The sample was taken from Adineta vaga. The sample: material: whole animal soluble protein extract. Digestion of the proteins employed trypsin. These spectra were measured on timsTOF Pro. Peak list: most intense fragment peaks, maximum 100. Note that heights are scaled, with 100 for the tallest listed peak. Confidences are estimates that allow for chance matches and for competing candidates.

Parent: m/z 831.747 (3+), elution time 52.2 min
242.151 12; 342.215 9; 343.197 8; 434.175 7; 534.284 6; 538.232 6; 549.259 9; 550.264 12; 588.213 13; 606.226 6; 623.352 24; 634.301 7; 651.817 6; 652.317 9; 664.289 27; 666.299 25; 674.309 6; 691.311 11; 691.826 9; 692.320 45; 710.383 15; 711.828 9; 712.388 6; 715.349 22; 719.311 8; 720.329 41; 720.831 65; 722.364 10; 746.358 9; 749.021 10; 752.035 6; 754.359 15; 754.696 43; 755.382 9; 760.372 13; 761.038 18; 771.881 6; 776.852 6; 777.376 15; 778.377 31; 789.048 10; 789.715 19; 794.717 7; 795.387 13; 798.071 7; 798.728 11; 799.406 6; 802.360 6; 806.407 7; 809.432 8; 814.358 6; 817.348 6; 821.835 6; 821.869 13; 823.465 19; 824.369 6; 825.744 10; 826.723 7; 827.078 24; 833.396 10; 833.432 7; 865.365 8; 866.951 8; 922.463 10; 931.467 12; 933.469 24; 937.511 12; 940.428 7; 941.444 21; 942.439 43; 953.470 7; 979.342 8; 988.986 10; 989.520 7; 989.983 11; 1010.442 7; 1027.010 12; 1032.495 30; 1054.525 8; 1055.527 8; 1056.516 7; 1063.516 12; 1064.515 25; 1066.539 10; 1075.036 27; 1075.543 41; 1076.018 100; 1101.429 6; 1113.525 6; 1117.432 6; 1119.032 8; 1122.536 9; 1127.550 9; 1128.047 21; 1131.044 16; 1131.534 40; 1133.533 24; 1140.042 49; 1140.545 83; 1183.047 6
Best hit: TLQSSDEDTTDHLLNLSPHEIK
Confidence: 99%
Modifications: none | Elemental formula: C105H169N29O41 | Monoisotopic mass: 2492.2031 Da | Explained intensity: 29% | Cleavages seen: 11 of 21 | Observed mass: 2492.219 Da
Labelled peaks:
  623.35 y5
  710.38 y6
  823.47 y7
  937.51 y8
  809.43 y14^2
  866.95 y15^2
  931.47 y16^2
  988.99 y17^2
  1032.50 y18^2
  1076.02 y19^2
  1140.04 y20^2
  343.20 b3
  922.46 y16-18^2
  1131.04 y20-18^2
  1131.53 y20-17^2
  825.74 p-18^3
  1140.55 y20^2 isotope